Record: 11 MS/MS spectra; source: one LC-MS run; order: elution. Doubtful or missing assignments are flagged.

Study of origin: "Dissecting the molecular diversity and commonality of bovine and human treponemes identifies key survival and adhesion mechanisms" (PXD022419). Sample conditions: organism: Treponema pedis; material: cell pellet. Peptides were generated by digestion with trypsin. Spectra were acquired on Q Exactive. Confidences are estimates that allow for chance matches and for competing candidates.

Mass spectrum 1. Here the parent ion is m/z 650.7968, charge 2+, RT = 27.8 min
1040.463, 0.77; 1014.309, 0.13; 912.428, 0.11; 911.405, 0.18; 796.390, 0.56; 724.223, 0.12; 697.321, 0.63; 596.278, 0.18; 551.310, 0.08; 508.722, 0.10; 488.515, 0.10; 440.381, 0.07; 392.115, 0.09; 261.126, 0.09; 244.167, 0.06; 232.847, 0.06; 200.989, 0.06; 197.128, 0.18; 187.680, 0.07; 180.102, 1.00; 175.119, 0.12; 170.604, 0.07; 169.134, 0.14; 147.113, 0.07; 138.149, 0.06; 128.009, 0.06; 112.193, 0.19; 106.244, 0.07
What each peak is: 175.119 y1 +R | 596.278 y5 | 697.321 y6 +T | 796.390 y7 +V | 911.405 y8 +D | 1040.463 y9 +E | 261.126 b2 +IM(+15.99) | 197.128 b2-CH4SO
Call: IM(+15.99)EDVTSGNYR (0.99)

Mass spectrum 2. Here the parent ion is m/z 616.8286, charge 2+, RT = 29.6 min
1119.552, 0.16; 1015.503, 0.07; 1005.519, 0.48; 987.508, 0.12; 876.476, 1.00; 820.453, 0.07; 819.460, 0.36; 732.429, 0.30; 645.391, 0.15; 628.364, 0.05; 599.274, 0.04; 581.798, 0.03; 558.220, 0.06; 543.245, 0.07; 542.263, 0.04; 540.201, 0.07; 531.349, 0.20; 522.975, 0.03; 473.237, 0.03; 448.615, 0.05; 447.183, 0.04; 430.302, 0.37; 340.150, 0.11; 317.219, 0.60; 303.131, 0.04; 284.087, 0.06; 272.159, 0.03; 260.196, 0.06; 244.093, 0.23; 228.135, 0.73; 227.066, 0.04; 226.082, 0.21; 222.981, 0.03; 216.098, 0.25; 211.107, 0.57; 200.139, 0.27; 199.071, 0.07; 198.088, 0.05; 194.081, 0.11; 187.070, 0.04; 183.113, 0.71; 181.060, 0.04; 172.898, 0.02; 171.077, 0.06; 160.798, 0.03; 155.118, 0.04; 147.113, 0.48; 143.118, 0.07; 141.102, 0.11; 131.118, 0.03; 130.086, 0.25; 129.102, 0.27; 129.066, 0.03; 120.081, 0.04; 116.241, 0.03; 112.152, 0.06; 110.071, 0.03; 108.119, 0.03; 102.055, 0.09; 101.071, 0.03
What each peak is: 147.113 y1 +K | 260.196 y2 +I | 317.219 y3 +G | 430.302 y4 +L | 531.349 y5 +T | 645.391 y6 +N | 732.429 y7 +S | 819.460 y8 +S | 876.476 y9 +G | 1005.519 y10 +E | 1119.552 y11 +N | 228.135 b2 +LN | 129.102 y1-H2O | 130.086 y1-NH3 | 628.364 y6-NH3 | 987.508 y10-H2O | 211.107 b2-NH3 | 340.150 b3-NH3 | 200.139 a2 | 187.070 int(EG) | 198.088 int(NT-H2O) | 216.098 int(NT) | 226.082 int(NE-H2O) | 244.093 int(NE) | 272.159 int(TLG) | 303.131 int(SNT) | 102.055 imm E
Call: LNEGSSNTLGIK (0.99)

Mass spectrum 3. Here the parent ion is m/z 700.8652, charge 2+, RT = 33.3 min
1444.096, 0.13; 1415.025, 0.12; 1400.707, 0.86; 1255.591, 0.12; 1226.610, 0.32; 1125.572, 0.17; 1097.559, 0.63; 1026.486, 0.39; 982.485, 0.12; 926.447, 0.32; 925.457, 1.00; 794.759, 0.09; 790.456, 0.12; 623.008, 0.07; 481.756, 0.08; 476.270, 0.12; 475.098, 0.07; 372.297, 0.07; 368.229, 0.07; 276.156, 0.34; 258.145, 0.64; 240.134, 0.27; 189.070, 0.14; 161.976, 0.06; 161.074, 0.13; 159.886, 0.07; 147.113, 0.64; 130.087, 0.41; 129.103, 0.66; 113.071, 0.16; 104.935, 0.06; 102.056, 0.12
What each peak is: 147.113 y1 +K | 276.156 y2 +E | 476.270 y4 +TV | 189.070 b2 +GM | 925.457 b9 | 1125.572 b11 +TV | 129.103 y1-H2O | 130.087 y1-NH3 | 258.145 y2-H2O | 161.074 a2 | 102.056 imm E
Call: GMTGPRPLDTVEK (0.90)

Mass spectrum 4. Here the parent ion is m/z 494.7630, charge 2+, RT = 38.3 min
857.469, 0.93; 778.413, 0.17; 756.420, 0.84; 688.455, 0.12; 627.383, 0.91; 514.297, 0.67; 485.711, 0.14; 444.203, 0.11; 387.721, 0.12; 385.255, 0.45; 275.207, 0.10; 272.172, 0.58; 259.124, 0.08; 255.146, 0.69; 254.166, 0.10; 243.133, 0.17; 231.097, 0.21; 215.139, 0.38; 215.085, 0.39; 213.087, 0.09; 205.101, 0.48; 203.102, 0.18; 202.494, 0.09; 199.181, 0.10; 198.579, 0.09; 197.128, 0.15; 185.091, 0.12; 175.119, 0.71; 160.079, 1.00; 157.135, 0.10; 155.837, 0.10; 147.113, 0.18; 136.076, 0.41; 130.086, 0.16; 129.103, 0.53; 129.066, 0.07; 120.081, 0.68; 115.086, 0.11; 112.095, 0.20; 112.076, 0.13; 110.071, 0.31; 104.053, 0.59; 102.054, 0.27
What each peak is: 175.119 y1 +R | 272.172 y2 +P | 385.255 y3 +I | 514.297 y4 +E | 627.383 y5 +I | 756.420 y6 +E | 857.469 y7 +T | 255.146 y2-NH3 | 215.085 b2-H2O | 205.101 a2 | 203.102 int(TE-CO) | 213.087 int(TE-H2O) | 215.139 int(EI-CO) | 231.097 int(TE) | 243.133 int(EI) | 102.054 imm E | 104.053 imm M
Call: MTEIEIPR (0.99)

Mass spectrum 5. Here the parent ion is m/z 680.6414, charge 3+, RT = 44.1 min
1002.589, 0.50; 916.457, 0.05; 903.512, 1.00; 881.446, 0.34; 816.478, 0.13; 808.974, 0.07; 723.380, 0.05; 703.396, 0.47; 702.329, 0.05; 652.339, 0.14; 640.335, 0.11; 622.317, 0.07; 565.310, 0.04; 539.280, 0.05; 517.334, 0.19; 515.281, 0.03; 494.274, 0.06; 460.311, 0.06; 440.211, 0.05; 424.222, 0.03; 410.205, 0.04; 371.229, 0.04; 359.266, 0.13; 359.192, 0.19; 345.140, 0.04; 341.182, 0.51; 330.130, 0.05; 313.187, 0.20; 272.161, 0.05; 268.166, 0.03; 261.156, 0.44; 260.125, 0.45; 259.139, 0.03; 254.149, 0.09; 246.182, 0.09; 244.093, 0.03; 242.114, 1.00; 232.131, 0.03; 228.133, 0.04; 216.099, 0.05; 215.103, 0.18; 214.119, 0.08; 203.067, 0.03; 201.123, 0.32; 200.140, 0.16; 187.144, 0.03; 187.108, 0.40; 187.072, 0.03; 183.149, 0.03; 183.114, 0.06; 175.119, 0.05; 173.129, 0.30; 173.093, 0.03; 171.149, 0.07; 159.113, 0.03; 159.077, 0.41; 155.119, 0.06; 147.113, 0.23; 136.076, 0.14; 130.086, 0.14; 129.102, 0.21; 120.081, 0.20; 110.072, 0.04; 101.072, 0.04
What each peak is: 175.119 y1 +R | 494.274 y4 +AFT | 565.310 y5 +A | 652.339 y6 +S | 723.380 y7 +A | 881.446 y9 +SA | 215.103 b2 +DV | 330.130 b3 +D | 259.139 y2-NH3 | 187.108 a2 | 101.072 imm Q | 120.081 imm F
Call: DVDSPC(+57.02)GNQSVSAASAAFTR (0.90)
Probable co-eluting peptide: SATVVSIGEGTLVK/2 at m/z 680.89, with 147.113 y1 | 159.077 b2 | 246.182 y2 | 260.125 b3 | 359.192 b4 | 359.266 y3 | 460.311 y4 | 517.334 y5 | 703.396 y7 | 816.478 y8 | 903.512 y9 | 1002.589 y10

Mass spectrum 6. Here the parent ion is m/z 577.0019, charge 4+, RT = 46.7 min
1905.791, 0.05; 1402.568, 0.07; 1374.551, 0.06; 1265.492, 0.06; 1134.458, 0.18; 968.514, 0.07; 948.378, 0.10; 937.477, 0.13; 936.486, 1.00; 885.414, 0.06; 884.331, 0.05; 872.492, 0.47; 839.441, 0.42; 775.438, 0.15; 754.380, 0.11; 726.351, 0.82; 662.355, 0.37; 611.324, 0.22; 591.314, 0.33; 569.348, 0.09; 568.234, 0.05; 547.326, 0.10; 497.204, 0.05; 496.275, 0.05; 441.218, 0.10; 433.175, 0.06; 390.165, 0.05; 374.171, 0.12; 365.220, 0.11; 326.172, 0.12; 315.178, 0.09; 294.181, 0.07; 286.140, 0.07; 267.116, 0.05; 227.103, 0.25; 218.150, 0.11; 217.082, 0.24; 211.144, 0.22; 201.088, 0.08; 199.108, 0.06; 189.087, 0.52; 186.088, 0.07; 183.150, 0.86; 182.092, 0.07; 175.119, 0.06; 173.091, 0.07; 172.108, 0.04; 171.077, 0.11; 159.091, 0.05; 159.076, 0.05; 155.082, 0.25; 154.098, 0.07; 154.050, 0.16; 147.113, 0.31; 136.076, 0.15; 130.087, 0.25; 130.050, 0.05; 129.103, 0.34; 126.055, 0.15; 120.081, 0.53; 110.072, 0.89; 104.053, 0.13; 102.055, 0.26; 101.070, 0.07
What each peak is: 147.113 y1 +K | 218.150 y2 +A | 365.220 y3 +F | 591.314 y5 +PE | 754.380 y6 +Y | 885.414 y7 +M | 1905.791 y15 | 129.103 y1-H2O | 130.087 y1-NH3 | 182.092 b2-H2O | 568.234 b6-H2O | 948.378 b9-H2O | 1134.458 b10-H2O | 1265.492 b11-H2O | 1402.568 b12-H2O | 101.070 a1 | 172.108 a2 | 374.171 int(PEF) | 390.165 int(YPE) | 102.055 imm E | 104.053 imm M | 110.072 imm H | 120.081 imm F | 136.076 imm Y | 159.091 imm W
Call: QAAEGENHEWMHMYPEFAK (0.90)
Probable co-eluting peptide: SEPIDGLM(+15.99)FK/2 at m/z 576.79, with 217.082 b2 | 294.181 y2 | 441.218 y3 | 611.324 y5 | 726.351 y6 | 936.486 y8

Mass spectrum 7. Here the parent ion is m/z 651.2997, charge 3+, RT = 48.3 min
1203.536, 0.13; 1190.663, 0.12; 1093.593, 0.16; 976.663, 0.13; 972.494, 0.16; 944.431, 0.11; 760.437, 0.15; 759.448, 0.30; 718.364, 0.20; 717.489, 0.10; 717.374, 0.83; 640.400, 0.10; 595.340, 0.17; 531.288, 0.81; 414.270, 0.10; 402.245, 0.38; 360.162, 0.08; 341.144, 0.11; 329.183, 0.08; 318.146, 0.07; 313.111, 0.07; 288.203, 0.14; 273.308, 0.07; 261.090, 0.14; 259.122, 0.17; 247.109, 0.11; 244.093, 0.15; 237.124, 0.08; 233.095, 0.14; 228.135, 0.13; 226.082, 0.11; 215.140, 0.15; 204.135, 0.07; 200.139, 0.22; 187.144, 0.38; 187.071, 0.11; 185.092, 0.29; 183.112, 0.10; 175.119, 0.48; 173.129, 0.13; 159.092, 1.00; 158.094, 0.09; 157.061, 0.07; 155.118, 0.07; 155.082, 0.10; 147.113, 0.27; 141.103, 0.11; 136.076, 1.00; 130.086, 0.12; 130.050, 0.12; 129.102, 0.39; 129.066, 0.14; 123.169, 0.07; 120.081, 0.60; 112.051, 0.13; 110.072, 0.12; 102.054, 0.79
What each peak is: 175.119 y1 +R | 288.203 y2 +I | 402.245 y3 +N | 531.288 y4 +E | 717.374 y5 +W | 1203.536 y10 | 129.066 b2 +AG | 158.094 y1-NH3 | 341.144 b4-H2O | 187.071 int(GE) | 200.139 int(NI-CO) | 226.082 int(EN-H2O) | 228.135 int(NI) | 244.093 int(EN) | 102.054 imm E | 136.076 imm Y | 159.092 imm W
Call: AGETYNIGGENEWENIR (0.90)

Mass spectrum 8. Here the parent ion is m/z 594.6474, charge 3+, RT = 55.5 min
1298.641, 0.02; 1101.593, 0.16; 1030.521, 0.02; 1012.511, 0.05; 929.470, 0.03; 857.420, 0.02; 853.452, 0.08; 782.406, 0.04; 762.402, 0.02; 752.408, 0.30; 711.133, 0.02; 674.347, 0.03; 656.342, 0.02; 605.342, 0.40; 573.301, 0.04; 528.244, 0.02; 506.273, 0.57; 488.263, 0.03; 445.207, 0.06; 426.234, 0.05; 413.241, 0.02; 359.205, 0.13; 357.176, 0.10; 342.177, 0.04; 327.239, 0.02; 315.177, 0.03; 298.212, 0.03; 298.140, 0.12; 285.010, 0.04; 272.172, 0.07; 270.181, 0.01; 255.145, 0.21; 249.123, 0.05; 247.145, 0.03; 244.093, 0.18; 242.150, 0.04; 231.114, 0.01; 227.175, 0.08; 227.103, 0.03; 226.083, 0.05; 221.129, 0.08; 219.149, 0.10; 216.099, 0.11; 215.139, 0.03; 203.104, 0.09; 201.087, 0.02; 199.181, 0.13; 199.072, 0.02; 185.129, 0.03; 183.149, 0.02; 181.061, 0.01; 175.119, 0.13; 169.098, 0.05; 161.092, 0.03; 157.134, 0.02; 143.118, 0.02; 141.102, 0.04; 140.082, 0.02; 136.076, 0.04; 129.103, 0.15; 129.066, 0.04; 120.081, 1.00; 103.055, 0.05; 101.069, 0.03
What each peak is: 175.119 y1 +R | 272.172 y2 +P | 359.205 y3 +S | 506.273 y4 +F | 605.342 y5 +V | 752.408 y6 +F | 853.452 y7 +T | 244.093 b2 +NE | 357.176 b3 +I | 782.406 b7 | 929.470 b8 +F | 1030.521 b9 +T | 255.145 y2-NH3 | 342.177 y3-NH3 | 488.263 y4-H2O | 226.083 b2-H2O | 1012.511 b9-H2O | 216.099 a2 | 141.102 int(PA-CO) | 169.098 int(PA) | 201.087 int(AE) | 219.149 int(FV-CO) | 221.129 int(FT-CO) | 231.114 int(FT-H2O) | 247.145 int(FV) | 249.123 int(FT) | 298.140 int(PAE) | 426.234 int(KPAE) | 445.207 int(PAEF) | 120.081 imm F
Call: NEIKPAEFTFVFSPR (0.99)

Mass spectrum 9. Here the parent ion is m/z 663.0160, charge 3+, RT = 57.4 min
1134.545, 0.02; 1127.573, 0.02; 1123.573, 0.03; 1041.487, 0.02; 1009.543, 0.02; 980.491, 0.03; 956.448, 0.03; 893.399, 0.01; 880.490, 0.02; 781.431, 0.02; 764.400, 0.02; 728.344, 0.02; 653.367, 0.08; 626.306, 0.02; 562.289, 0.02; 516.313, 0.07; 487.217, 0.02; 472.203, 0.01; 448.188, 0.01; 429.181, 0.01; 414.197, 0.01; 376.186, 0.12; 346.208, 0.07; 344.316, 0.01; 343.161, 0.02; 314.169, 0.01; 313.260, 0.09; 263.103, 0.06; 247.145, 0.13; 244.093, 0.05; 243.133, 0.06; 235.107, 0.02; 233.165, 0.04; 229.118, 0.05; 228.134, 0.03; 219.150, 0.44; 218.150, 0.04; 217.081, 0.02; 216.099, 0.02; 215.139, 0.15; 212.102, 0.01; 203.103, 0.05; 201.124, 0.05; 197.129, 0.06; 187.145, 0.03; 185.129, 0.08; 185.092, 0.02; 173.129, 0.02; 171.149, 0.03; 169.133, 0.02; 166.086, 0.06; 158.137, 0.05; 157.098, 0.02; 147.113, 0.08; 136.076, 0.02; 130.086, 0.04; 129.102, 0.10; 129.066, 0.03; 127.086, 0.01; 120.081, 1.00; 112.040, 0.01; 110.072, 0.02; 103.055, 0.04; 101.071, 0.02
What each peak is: 147.113 y1 +K | 218.150 y2 +A | 346.208 y4 +GA | 516.313 y6 +GI | 653.367 y7 +H | 781.431 y8 +Q | 880.490 y9 +V | 1009.543 y10 +E | 1123.573 y11 +N | 562.289 y11++ | 247.145 b2 +FV | 376.186 b3 +E | 129.102 y1-H2O | 130.086 y1-NH3 | 201.124 y2-NH3 | 764.400 y8-NH3 | 219.150 a2 | 129.066 int(GA) | 215.139 int(EI-CO) | 216.099 int(NE-CO) | 228.134 int(LN) | 229.118 int(VE) | 235.107 int(FD-CO) | 243.133 int(EI) | 244.093 int(NE) | 263.103 int(FD) | 343.161 int(DLN) | 472.203 int(DLNE) | 101.071 imm Q | 110.072 imm H | 120.081 imm F
Call: FVEIFDLNEVQHGIGAAK (0.99)

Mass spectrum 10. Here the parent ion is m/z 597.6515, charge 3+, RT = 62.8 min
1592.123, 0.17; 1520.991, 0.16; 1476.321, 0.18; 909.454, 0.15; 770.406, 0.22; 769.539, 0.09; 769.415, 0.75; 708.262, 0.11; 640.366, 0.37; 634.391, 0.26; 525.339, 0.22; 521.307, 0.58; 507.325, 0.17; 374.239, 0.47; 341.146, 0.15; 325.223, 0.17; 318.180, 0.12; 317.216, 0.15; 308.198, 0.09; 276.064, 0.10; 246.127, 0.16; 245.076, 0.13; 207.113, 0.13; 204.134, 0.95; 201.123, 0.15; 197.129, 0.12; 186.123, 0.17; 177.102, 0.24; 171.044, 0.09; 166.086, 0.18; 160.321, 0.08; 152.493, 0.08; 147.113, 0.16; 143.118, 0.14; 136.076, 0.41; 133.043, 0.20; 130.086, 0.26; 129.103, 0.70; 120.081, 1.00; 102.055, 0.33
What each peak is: 147.113 y1 +K | 204.134 y2 +G | 317.216 y3 +I | 374.239 y4 +G | 521.307 y5 +F | 634.391 y6 +I | 909.454 y8 +DC(+57.02) | 325.223 b3 +KPV | 525.339 b5 +SI | 640.366 b6 +D | 769.415 b7 +E | 129.103 y1-H2O | 130.086 y1-NH3 | 186.123 y2-H2O | 308.198 b3-NH3 | 507.325 b5-H2O | 197.129 int(PV) | 201.123 int(SI) | 245.076 int(DE) | 276.064 int(DC(+57.02)) | 318.180 int(IFG) | 102.055 imm E | 120.081 imm F | 133.043 imm C(cam)
Call: KPVSIDELDC(+57.02)IFGIGK (0.99)

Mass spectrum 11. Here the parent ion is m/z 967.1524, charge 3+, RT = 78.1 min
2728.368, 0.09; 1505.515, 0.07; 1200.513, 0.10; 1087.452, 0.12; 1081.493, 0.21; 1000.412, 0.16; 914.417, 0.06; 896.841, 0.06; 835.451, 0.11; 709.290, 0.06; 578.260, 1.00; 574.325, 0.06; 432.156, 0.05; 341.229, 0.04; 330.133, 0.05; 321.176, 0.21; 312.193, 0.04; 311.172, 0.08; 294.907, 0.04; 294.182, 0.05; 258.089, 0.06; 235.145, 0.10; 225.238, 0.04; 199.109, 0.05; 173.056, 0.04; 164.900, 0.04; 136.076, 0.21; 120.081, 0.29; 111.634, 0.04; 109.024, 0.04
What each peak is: 321.176 y3 +SSK | 578.260 y5 +PC(+57.02) | 709.290 y6 +M | 1000.412 y9 +GSF | 1087.452 y10 +S | 574.325 b5 | 235.145 a2 | 173.056 int(DG) | 258.089 int(PC(+57.02)) | 294.182 int(PTL-H2O) | 311.172 int(VNP) | 312.193 int(PTL) | 432.156 int(PC(+57.02)SS) | 120.081 imm F | 136.076 imm Y
Call: YVPTLVNPNVIFDGGIISGSFMPC(+57.02)SSK (0.60)